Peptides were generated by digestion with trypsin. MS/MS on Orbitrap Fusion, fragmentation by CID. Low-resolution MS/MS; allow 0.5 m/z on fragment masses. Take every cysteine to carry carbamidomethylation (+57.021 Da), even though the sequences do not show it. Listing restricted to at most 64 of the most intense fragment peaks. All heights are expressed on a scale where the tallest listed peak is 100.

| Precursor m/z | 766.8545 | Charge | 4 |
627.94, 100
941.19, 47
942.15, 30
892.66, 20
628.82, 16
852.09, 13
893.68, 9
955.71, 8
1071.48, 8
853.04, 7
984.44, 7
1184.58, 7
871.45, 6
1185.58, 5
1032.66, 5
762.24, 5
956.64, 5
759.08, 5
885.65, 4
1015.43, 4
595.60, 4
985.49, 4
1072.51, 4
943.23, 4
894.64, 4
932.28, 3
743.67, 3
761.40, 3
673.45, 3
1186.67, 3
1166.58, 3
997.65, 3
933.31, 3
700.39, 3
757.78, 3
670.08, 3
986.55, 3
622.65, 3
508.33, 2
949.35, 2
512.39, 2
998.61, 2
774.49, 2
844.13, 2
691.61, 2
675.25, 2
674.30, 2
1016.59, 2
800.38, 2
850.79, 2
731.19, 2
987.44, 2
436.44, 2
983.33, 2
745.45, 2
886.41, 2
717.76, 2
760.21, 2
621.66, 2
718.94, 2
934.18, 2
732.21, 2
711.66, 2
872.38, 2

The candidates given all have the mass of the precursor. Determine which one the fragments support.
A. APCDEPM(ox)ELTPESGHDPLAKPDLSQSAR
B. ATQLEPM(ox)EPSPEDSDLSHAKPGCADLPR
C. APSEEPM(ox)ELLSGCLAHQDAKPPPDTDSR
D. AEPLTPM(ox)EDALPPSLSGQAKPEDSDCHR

Best fit: D
Matches (b and y ions) = 7 for A, 9 for B, 10 for C and 20 for D.

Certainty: 0.99
Assignments:
- 512.39: b5
- 627.94: y17+++
- 800.38: y14++
- 852.09: y23+++
- 892.66: y16++
- 941.19: y17++
- 1015.43: y8
- 1016.59: y8 isotope
- 1071.48: b10
- 1072.51: b10 isotope
- 1166.58: b11-H2O
- 1184.58: b11
- 1185.58: b11 isotope